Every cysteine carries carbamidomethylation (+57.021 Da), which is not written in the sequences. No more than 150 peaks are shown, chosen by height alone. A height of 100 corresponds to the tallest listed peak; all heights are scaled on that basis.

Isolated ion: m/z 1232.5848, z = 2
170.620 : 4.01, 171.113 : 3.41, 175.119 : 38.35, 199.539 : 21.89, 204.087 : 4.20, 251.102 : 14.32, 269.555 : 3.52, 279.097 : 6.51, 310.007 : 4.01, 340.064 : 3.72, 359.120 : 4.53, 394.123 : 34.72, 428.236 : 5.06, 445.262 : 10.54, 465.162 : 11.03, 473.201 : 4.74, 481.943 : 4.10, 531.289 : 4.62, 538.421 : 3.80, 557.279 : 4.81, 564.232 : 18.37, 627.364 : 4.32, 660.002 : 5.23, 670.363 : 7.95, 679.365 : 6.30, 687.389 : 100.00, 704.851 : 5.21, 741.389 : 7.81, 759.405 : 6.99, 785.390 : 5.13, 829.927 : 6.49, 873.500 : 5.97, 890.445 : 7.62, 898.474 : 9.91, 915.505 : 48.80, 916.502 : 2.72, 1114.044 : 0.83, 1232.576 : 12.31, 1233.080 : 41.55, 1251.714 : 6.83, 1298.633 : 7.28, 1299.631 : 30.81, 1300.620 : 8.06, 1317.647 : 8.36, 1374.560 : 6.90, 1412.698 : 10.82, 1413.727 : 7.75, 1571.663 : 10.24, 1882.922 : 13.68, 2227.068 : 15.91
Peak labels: 175.119 [y1 +R]; 445.262 [y3 +NR]; 687.389 [y5 +LE]; 915.505 [y7 +ID]; 279.097 [b2 +DY]; 394.123 [b3 +D]; 465.162 [b4 +A]; 564.232 [b5 +V]; 428.236 [y3-NH3]; 557.279 [y4-NH3]; 670.363 [y5-NH3]; 785.390 [y6-NH3]; 898.474 [y7-NH3]; 1298.633 [y11-H2O]; 1299.631 [y11-NH3]; 1882.922 [y17-H2O]; 251.102 [a2]; 1232.576 [prec^2]; 171.113 [AV internal]; 359.120 [GADD internal]; 916.502 [y7 M+1]
Sequences that fit:
1) DYDAVGADDIIGQTDIDLENRR, 90%
Modified residues: none
Chemical formula: C102H162N30O41
Monoisotopic mass: 2463.1514 Da
Backbone bonds with an ion: 8 of 21
Precursor neutral mass: 2463.155 Da

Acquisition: Taxon: Schistosoma mansoni. Sample conditions: material: esophageal fragment; time: adult, 45 days after mouse infection. Digestion was done with trypsin.